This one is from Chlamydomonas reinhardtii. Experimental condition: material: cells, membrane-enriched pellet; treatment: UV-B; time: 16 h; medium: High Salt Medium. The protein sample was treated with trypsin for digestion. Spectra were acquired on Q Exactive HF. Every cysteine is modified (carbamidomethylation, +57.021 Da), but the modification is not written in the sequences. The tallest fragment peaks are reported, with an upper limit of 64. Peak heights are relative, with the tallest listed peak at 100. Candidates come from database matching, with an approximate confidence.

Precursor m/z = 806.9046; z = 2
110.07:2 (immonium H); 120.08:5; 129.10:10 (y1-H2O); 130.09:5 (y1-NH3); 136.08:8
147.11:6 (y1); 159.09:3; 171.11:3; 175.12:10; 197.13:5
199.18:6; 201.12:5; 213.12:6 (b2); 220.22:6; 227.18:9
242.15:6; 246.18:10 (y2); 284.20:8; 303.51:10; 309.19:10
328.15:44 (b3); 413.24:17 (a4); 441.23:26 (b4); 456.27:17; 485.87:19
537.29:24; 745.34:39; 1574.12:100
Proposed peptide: (fo)-LADIVSVHQCTDVK 0.40